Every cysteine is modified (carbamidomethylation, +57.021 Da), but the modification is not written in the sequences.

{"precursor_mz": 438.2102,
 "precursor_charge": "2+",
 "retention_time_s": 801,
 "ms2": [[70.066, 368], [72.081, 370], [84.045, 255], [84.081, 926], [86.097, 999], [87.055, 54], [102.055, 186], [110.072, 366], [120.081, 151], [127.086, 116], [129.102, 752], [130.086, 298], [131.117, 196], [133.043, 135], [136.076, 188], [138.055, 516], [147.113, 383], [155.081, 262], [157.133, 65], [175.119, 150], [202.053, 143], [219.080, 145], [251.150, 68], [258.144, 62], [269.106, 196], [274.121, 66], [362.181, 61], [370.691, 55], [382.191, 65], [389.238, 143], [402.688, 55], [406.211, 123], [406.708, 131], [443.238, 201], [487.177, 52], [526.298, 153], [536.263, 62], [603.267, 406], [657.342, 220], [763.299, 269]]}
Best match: AM(+15.99)MHLEK
Assignment confidence: 99%
Alternative assignments: none found
Modified residues: oxidation on M2 | Precursor mass error: +2.0 ppm | Explained intensity: 59% | Bond coverage: 5 of 6 | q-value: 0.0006 | Source protein: 1,4-alpha-glucan branching enzyme (MEDL_23370, A0A8S3RKR2) | Position in protein: 574-580 | Species: Mytilus edulis | Precursor neutral mass: 874.406 Da
Fragment annotation:
imm. E-H2O 84.045
imm. K-NH3 84.081
imm. L/I 86.097
imm. E 102.055
imm. H 110.072
y1-H2O 129.102
y1-NH3 130.086
y1 147.113
b2-CH4SO 155.081
b2 219.080
y2-H2O 258.144
y6-CH4SO++ 370.691
internal-MHL 382.191
y3 389.238
y6++ 402.688
parent-CH4SO++ 406.211
b4 487.177
y4 526.298
b5-CH4SO 536.263
y5 657.342

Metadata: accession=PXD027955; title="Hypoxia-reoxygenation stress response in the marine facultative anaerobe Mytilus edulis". Species sampled: Mytilus edulis. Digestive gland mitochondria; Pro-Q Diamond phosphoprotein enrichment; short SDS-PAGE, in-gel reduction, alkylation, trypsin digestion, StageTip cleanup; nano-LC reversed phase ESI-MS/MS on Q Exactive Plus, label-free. Recorded for this sample: material: digestive gland mitochondria; extract: phosphoprotein enrichment; treatment: hypoxia-reoxygenation (10 min anoxia, 15 min reoxygenation). Protease: trypsin.